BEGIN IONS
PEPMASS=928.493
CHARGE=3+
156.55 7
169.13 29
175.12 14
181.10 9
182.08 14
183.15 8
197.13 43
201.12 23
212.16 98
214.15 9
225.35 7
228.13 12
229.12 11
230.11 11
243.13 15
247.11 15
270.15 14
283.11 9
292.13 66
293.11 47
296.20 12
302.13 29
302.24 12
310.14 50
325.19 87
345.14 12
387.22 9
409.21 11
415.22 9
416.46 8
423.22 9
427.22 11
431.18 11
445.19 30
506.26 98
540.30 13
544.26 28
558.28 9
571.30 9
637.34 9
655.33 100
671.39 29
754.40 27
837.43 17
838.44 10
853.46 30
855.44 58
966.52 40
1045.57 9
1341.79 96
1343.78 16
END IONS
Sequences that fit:
1. VSDIEPTIPVTELDVVLTAGDIPVQY [very likely]
Modifications: none; Calculated mass: 2782.4528 Da; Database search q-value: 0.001; Source protein: Presequence protease, mitochondrial (PITRM1, Q5JRX3); Protein positions: 562-587
Fragment annotation: int(PVTELD) at 655.33; y4 at 506.26; int(PVQ) at 325.19; y2-H2O at 292.13; b8 at 855.44; y2 at 310.14; y2-NH3 at 293.11; int(SDIE) at 445.19; b3 at 302.13; b5 at 544.26; b8-H2O at 837.43; y1 at 182.08; int(PVTEL) at 540.30; int(TAGD) at 345.14; int(TAG) at 230.11; y3 at 409.21; int(PVTE) at 427.22; a4 at 387.22; b4 at 415.22

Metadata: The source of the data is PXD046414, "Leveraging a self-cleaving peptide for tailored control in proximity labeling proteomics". The biological material was derived from Homo sapiens. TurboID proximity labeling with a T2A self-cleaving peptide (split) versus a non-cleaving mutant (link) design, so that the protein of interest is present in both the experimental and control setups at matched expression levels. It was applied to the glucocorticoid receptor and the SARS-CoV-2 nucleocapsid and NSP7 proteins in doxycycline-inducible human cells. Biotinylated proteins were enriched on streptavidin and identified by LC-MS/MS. Experimental condition: material: cells; extract: streptavidin pull-down of biotinylated proteins. Digestion was done with trypsin. The instrument used was Q Exactive HF. Where isotope peaks gave a fragment's charge, it was converted to its singly charged m/z.